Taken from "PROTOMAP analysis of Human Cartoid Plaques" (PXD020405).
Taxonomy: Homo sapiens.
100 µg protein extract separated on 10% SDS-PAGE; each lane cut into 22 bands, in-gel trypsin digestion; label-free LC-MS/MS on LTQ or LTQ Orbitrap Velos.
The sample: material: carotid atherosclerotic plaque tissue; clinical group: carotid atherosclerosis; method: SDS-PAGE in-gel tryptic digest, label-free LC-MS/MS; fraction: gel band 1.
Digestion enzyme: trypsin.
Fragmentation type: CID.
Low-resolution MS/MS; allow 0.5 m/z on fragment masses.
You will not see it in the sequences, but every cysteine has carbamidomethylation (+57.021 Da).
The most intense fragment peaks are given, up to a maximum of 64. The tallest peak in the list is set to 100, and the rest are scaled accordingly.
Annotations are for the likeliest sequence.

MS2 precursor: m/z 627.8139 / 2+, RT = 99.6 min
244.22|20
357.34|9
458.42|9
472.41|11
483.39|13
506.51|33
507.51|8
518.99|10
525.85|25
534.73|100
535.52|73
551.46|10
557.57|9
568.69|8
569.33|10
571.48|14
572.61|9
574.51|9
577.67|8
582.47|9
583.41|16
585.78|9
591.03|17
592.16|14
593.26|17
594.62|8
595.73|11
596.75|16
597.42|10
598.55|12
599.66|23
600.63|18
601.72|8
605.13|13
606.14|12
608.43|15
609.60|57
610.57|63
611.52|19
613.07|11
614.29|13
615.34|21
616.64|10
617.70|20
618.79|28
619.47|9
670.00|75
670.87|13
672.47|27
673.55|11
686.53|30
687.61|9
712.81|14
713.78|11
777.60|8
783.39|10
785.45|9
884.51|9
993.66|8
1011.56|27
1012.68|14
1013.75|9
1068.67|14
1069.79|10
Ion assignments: 357.34 y3 +LPK; 472.41 y4 +N[Deamidated]; 571.48 y5 +V; 686.53 y6 +D; 785.45 y7 +V; 506.51 y9^2 +PE; 1068.67 y10 +G; 534.73 y10^2; 569.33 b6; 783.39 b8 +DV; 244.22 b3 or y2; 1011.56 b10 or y9; 687.61 y6 13C; 1069.79 y10 13C
Top hit: GEGPEVDVN[Deamidated]LPK
Confidence: 0.99
Next best: n/a
PTMs: deamidation on N9 | Calculated mass: 1253.6139 Da | Precursor error: -0.6 ppm | Protein: Neuroblast differentiation-associated protein AHNAK (AHNAK, Q09666) | Protein's organism: Homo sapiens | Order not shown by the fragments: G1-E2, P4-E5, L10-K12